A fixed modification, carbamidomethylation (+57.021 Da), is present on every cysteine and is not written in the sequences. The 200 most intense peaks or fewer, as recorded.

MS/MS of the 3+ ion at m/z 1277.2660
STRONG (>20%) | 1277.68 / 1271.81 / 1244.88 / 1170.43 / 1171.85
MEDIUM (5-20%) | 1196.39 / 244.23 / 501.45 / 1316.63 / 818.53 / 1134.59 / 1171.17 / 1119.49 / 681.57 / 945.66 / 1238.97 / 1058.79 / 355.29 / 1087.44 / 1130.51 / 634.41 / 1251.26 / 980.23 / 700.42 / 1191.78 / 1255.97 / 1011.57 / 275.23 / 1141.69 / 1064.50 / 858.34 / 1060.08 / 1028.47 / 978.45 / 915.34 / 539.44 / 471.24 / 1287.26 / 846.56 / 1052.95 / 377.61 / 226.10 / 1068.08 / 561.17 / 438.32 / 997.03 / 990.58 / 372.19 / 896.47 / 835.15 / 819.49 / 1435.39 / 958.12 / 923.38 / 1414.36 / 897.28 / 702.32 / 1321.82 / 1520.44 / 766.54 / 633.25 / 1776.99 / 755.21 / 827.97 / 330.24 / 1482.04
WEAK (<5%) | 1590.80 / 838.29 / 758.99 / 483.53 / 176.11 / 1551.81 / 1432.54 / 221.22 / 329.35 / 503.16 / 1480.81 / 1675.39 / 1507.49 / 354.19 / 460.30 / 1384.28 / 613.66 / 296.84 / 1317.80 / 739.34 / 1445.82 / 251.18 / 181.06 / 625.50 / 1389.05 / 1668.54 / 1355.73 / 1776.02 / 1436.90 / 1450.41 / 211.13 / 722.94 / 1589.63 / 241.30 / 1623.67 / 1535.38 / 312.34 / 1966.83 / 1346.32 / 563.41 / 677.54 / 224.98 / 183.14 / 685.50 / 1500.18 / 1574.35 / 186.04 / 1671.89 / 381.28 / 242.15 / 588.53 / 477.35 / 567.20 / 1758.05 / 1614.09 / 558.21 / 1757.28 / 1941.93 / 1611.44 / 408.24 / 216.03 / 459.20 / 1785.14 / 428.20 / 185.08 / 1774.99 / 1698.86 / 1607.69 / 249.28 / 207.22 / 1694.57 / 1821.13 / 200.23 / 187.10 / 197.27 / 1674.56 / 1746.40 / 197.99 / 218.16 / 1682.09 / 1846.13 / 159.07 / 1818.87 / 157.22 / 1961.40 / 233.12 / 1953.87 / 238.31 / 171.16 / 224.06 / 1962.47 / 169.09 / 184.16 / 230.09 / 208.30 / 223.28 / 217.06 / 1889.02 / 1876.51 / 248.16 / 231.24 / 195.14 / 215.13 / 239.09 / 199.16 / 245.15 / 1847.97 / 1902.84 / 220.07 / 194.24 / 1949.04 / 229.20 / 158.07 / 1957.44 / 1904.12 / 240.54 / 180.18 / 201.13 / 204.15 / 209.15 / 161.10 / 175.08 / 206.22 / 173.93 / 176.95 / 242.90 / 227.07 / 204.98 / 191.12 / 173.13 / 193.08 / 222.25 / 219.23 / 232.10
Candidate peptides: {"SPQN(+0.98)SHSHSTPSSSVRPNSPS(+79.97)PTALAFGDHPIVQPK": "70%", "SPQ(+0.98)NSHSHSTPSSSVRPNSPS(+79.97)PTALAFGDHPIVQPK": "15%"}
From protein: Serine/threonine-protein kinase tousled-like 1 (TLK1, Q9UKI8); Position in protein: 170-205; Protein's organism: Homo sapiens
Peak annotations (best match): 185.08 -> b(2); 226.10 -> y(2)-18; 244.23 -> y(2); 354.19 -> y(3)-18; 355.29 -> y(3)-17; 372.19 -> y(3); 428.20 -> b(4); 471.24 -> y(4); 681.57 -> y(6); 739.34 -> b(7); 818.53 -> y(7); 819.49 -> y(7) isotope; 858.34 -> b(8)-18; 990.58 -> y(9); 1064.50 -> b(10); 1170.43 -> b(23)-98^2; 1244.88 -> prec-98^3; 1321.82 -> y(12); 1590.80 -> y(15); 1623.67 -> b(31)^2; 1889.02 -> b(18); 1941.93 -> y(18)

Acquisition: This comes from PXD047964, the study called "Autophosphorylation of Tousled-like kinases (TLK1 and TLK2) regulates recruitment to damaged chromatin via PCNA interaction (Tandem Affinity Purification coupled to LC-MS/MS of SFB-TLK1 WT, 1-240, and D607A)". The biological material was derived from Homo sapiens. Enzymatic digestion was performed using trypsin. The instrument in this experiment was Orbitrap Fusion Lumos. MS2 resolution: low (0.5 m/z tolerance).